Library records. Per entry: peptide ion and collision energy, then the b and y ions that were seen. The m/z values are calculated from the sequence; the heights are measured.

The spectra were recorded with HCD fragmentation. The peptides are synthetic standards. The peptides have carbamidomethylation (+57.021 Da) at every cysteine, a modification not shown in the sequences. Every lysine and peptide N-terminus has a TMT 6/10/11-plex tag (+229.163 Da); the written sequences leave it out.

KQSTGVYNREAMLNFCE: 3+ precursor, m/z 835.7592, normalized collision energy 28
MZ=148.060 y=9 ion=y1
MZ=294.218 y=5 ion=b1 2+
MZ=308.091 y=100 ion=y2
MZ=358.247 y=5 ion=b2 2+
MZ=401.763 y=8 ion=b3 2+
MZ=452.287 y=11 ion=b4 2+
MZ=455.159 y=20 ion=y3
MZ=480.798 y=11 ion=b5 2+
MZ=530.332 y=20 ion=b6 2+
MZ=569.202 y=9 ion=y4
MZ=587.428 y=5 ion=b1
MZ=611.863 y=9 ion=b7 2+
MZ=668.885 y=4 ion=b8 2+
MZ=682.286 y=4 ion=y5
MZ=746.935 y=6 ion=b9 2+
MZ=811.457 y=9 ion=b10 2+
MZ=813.327 y=3 ion=y6
MZ=846.975 y=24 ion=b11 2+
MZ=912.496 y=34 ion=b12 2+
MZ=969.038 y=33 ion=b13 2+
MZ=1026.059 y=60 ion=b14 2+
MZ=1059.656 y=3 ion=b6
MZ=1099.593 y=26 ion=b15 2+
MZ=1283.551 y=3 ion=y10
MZ=1446.614 y=2 ion=y11

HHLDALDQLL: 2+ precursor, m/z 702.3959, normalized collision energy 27
MZ=132.102 y=1 ion=y1
MZ=245.186 y=4 ion=y2
MZ=367.229 y=2 ion=b1
MZ=373.245 y=2 ion=y3
MZ=402.222 y=7 ion=b5 2+
MZ=458.764 y=7 ion=b6 2+
MZ=504.288 y=3 ion=b2
MZ=516.277 y=29 ion=b7 2+
MZ=580.307 y=100 ion=b8 2+
MZ=617.372 y=3 ion=b3
MZ=636.849 y=41 ion=b9 2+
MZ=732.399 y=3 ion=b4
MZ=803.436 y=3 ion=b5
MZ=916.520 y=5 ion=b6
MZ=1031.547 y=6 ion=b7
MZ=1159.606 y=3 ion=b8

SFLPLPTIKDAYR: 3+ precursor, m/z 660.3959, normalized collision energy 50
MZ=175.119 y=53 ion=y1
MZ=317.202 y=88 ion=b1
MZ=338.182 y=6 ion=y2
MZ=409.219 y=53 ion=y3
MZ=464.271 y=100 ion=b2
MZ=524.246 y=4 ion=y4
MZ=577.355 y=54 ion=b3
MZ=596.848 y=3 ion=y8 2+
MZ=674.407 y=3 ion=b4
MZ=787.492 y=4 ion=b5
MZ=881.504 y=1 ion=y5
MZ=994.588 y=2 ion=y6
MZ=1192.689 y=3 ion=y8

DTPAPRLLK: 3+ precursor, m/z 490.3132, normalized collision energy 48
MZ=345.197 y=77 ion=b1
MZ=376.276 y=59 ion=y1
MZ=428.303 y=5 ion=y5 2+
MZ=434.248 y=12 ion=b6 2+
MZ=446.245 y=100 ion=b2
MZ=463.821 y=1 ion=y6 2+
MZ=489.360 y=34 ion=y2
MZ=490.790 y=1 ion=b7 2+
MZ=512.347 y=9 ion=y7 2+
MZ=543.298 y=6 ion=b3
MZ=547.332 y=2 ion=b8 2+
MZ=562.871 y=11 ion=y8 2+
MZ=602.444 y=19 ion=y3
MZ=614.335 y=34 ion=b4
MZ=711.387 y=1 ion=b5

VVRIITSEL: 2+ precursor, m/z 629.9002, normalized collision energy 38
MZ=132.102 y=19 ion=y1
MZ=261.145 y=7 ion=y2
MZ=329.239 y=27 ion=b1
MZ=348.177 y=7 ion=y3
MZ=349.250 y=9 ion=b4 2+
MZ=405.792 y=17 ion=b5 2+
MZ=428.307 y=12 ion=b2
MZ=449.224 y=4 ion=y4
MZ=456.316 y=22 ion=b6 2+
MZ=499.832 y=21 ion=b7 2+
MZ=564.353 y=100 ion=b8 2+
MZ=584.408 y=8 ion=b3
MZ=697.492 y=5 ion=b4
MZ=810.576 y=4 ion=b5
MZ=831.493 y=4 ion=y7
MZ=911.624 y=3 ion=b6
MZ=930.562 y=15 ion=y8
MZ=998.656 y=3 ion=b7
MZ=1127.699 y=4 ion=b8

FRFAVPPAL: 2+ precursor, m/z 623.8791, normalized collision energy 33
MZ=132.102 y=2 ion=y1
MZ=203.139 y=2 ion=y2
MZ=300.192 y=19 ion=y3
MZ=376.226 y=5 ion=b4 2+
MZ=377.239 y=2 ion=b1
MZ=397.245 y=100 ion=y4
MZ=425.760 y=17 ion=b5 2+
MZ=474.287 y=60 ion=b6 2+
MZ=522.813 y=20 ion=b7 2+
MZ=533.340 y=2 ion=b2
MZ=558.332 y=26 ion=b8 2+
MZ=751.445 y=6 ion=b4
MZ=850.514 y=37 ion=b5
MZ=1115.656 y=1 ion=b8

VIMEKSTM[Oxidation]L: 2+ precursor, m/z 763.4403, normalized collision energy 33
MZ=279.137 y=4 ion=y2
MZ=329.239 y=100 ion=b1
MZ=442.323 y=46 ion=b2
MZ=530.335 y=32 ion=b5 2+
MZ=573.363 y=18 ion=b3
MZ=573.852 y=29 ion=b6 2+
MZ=624.375 y=61 ion=b7 2+
MZ=697.893 y=25 ion=b8 2+
MZ=702.406 y=21 ion=b4
MZ=824.475 y=7 ion=y5
MZ=953.518 y=4 ion=y6
MZ=1084.558 y=11 ion=y7
MZ=1197.642 y=14 ion=y8

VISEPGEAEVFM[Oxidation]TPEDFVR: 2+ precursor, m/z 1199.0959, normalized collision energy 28
MZ=175.119 y=14 ion=y1
MZ=329.239 y=45 ion=b1
MZ=421.256 y=44 ion=y3
MZ=442.323 y=39 ion=b2
MZ=529.355 y=19 ion=b3
MZ=536.283 y=9 ion=y4
MZ=658.397 y=100 ion=b4
MZ=762.378 y=17 ion=y6
MZ=812.472 y=3 ion=b6
MZ=863.426 y=6 ion=y7
MZ=941.514 y=11 ion=b7
MZ=1010.461 y=3 ion=y8
MZ=1012.551 y=5 ion=b8
MZ=1141.594 y=9 ion=b9
MZ=1157.530 y=5 ion=y9
MZ=1240.662 y=8 ion=b10
MZ=1256.598 y=3 ion=y10
MZ=1385.641 y=2 ion=y11
MZ=1456.678 y=3 ion=y12
MZ=1739.795 y=5 ion=y15

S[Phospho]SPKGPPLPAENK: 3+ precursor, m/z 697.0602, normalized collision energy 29
MZ=376.276 y=16 ion=y1
MZ=394.229 y=25 ion=y5 2+
MZ=397.169 y=19 ion=b1
MZ=469.759 y=14 ion=b4 2+
MZ=484.201 y=6 ion=b2
MZ=490.319 y=20 ion=y2
MZ=498.270 y=19 ion=b5 2+
MZ=499.298 y=1 ion=y7 2+
MZ=546.796 y=8 ion=b6 2+
MZ=547.824 y=13 ion=y8 2+
MZ=576.335 y=2 ion=y9 2+
MZ=595.323 y=5 ion=b7 2+
MZ=619.361 y=15 ion=y3
MZ=651.865 y=78 ion=b8 2+
MZ=690.398 y=15 ion=y4
MZ=700.391 y=1 ion=b9 2+
MZ=735.910 y=4 ion=b10 2+
MZ=754.964 y=4 ion=y10 2+
MZ=787.451 y=100 ion=y5
MZ=800.431 y=3 ion=b11 2+
MZ=803.490 y=28 ion=y11 2+
MZ=847.006 y=22 ion=y12 2+
MZ=857.453 y=2 ion=b12 2+
MZ=900.535 y=4 ion=y6
MZ=997.588 y=10 ion=y7
MZ=1094.641 y=9 ion=y8
MZ=1151.662 y=5 ion=y9
MZ=1302.722 y=1 ion=b8

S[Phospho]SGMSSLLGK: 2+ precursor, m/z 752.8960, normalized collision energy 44
MZ=376.276 y=56 ion=y1
MZ=397.169 y=16 ion=b1
MZ=433.297 y=100 ion=y2
MZ=541.222 y=7 ion=b3
MZ=546.381 y=55 ion=y3
MZ=659.465 y=14 ion=y4
MZ=672.263 y=4 ion=b4
MZ=746.497 y=12 ion=y5
MZ=833.529 y=9 ion=y6
MZ=964.570 y=5 ion=y7
MZ=1021.591 y=5 ion=y8
MZ=1108.623 y=6 ion=y9

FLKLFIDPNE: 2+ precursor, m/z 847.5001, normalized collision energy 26
MZ=359.156 y=13 ion=y3
MZ=377.239 y=1 ion=b1
MZ=474.183 y=4 ion=y4
MZ=490.323 y=1 ion=b2
MZ=554.370 y=4 ion=b5 2+
MZ=610.912 y=9 ion=b6 2+
MZ=668.426 y=100 ion=b7 2+
MZ=716.952 y=2 ion=b8 2+
MZ=773.974 y=5 ion=b9 2+
MZ=960.665 y=1 ion=b4
MZ=1107.733 y=2 ion=b5
MZ=1220.817 y=3 ion=b6
MZ=1335.844 y=7 ion=b7